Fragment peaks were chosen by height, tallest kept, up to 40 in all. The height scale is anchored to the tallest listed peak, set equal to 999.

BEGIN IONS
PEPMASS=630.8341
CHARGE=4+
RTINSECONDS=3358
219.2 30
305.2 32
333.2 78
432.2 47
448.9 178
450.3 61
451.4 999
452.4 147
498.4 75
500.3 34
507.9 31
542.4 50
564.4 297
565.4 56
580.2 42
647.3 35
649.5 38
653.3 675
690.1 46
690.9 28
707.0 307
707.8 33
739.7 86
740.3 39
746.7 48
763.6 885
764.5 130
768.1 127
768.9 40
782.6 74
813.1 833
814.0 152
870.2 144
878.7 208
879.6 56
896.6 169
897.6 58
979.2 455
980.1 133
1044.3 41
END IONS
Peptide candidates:
1. (itraq8)-EYTAGREADDIVNW(diox)LK(itraq8) [90%]
Modified residues: an iTRAQ 8-plex tag on the N-terminus, dioxidation on W14 and an iTRAQ 8-plex tag on K16; Chemical formula: C97[13C]14H174N28[15N]2O36; Mass error: -1.8 ppm; Matched intensity: 71%; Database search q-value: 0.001; Residues the ladder does not order: Y2-D9
Fragment matches: y1+ = 451.4; y2+ = 564.4; y3+ = 782.6; y4+ = 896.6; y4++ = 448.9; y5++ = 498.4; y15++ = 1044.3; b9++ = 649.5; b10++ = 707.0; b11++ = 763.6; b12++ = 813.1; b13++ = 870.2; b14++ = 979.2; y4-H2O+ = 878.7; y1+ 13C = 452.4; y2+ 13C = 565.4; y4+ 13C = 897.6

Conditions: Biological source: Rattus rattus. The sample: material: INS-1E insulinoma cells; strain: INS-1E. The enzyme used for digestion was trypsin. Fragmentation was carried out by CID, with LTQ Orbitrap Velos as the instrument. The fragment scans are low resolution (about ±0.5 m/z).